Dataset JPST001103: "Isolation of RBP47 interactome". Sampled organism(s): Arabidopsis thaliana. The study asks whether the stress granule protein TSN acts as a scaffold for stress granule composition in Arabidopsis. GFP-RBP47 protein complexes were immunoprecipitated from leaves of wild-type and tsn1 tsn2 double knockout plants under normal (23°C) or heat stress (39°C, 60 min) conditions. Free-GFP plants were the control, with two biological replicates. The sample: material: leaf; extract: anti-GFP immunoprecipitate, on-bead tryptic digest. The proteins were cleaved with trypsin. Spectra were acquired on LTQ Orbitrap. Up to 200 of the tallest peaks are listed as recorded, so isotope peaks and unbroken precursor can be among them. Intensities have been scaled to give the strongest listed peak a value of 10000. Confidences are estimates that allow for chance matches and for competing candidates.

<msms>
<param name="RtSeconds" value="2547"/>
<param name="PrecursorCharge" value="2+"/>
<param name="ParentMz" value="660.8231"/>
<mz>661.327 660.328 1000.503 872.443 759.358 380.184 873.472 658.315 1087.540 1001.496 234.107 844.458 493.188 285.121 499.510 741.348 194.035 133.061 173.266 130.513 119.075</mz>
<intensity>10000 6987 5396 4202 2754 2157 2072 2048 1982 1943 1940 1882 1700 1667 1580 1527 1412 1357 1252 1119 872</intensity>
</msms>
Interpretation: RDEGSITIQSTN
How sure: firm, 99%
Other contenders: -
Formula: C52H89N17O23; Theoretical neutral mass: 1319.6317 Da; Error: -0.1 ppm; Share of listed intensity explained: 42%; Bond coverage: 6 of 11; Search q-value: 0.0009; Specificity: one end was not made by the enzyme; Residues the ladder does not order: R1-I6
Identified fragments: 133.061 is y1; 234.107 is y2; 380.184 is b7 2+; 658.315 is b6; 741.348 is b7-H2O; 759.358 is b7; 872.443 is b8; 1000.503 is b9; 1087.540 is b10